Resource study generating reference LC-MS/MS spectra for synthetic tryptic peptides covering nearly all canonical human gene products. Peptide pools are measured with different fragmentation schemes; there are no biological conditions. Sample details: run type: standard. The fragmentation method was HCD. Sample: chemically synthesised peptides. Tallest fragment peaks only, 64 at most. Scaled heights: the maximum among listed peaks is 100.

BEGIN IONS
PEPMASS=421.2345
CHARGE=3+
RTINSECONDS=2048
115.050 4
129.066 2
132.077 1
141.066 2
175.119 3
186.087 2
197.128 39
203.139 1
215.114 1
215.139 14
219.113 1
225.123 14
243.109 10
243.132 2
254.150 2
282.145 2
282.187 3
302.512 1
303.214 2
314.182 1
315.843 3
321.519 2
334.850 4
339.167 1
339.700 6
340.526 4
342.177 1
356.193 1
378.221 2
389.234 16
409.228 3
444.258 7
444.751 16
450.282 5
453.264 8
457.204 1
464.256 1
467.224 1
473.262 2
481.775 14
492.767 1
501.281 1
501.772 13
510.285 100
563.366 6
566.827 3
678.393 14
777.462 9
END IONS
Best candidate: ELGGQVDLFKR
P(correct): 99%
Elemental formula: C56H92N16O17
Calculated monoisotopic mass: 1260.6826 Da
Error: -0.8 ppm
Share of listed intensity explained: 82%
Bond coverage: 10 of 10
Order not fixed by the main ion series: none
Interpreted peaks: 115.050 int(GG) | 175.119 y1 | 186.087 int(GQ) | 215.139 a2 | 225.123 b2-18 | 243.109 int(GGQ) | 243.132 b2 | 282.145 b3-18 | 282.187 y4^2+ | 303.214 y2 | 321.519 y8^3+ | 339.167 b4-18 | 339.700 y5^2+ | 340.526 y9^3+ | 342.177 int(GGQV) | 356.193 int(LGGQ) | 378.221 y10^3+ | 389.234 y6^2+ | 444.258 y7-18^2+ | 444.751 y7-17^2+ | 450.282 y3 | 453.264 y7^2+ | 467.224 b5-18 | 473.262 y8-17^2+ | 481.775 y8^2+ | 501.281 y9-18^2+ | 501.772 y9-17^2+ | 510.285 y9^2+ | 563.366 y4 | 566.827 y10^2+ | 678.393 y5 | 777.462 y6